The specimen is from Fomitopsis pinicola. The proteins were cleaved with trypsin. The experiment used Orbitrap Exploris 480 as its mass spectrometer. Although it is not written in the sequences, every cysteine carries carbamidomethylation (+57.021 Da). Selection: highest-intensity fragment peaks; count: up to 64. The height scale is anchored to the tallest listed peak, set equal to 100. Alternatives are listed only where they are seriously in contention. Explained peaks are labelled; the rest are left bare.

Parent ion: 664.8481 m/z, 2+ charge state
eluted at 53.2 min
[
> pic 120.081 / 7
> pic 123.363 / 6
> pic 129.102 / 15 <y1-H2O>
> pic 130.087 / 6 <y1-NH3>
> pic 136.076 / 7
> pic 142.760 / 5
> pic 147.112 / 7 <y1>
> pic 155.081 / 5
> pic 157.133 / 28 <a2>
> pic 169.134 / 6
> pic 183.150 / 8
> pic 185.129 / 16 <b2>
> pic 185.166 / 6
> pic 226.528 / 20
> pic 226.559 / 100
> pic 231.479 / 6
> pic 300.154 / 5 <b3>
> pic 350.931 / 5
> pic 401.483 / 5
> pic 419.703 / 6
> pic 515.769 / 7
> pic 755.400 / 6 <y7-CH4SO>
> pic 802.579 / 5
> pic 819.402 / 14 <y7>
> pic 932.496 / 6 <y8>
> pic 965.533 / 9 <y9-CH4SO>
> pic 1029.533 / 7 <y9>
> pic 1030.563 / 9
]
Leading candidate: AIDPLNIM(ox)NPSK
Match probability: 90%
Formula: C57H97N15O19S
Error: +0.8 ppm
Bonds covered: 5 of 11
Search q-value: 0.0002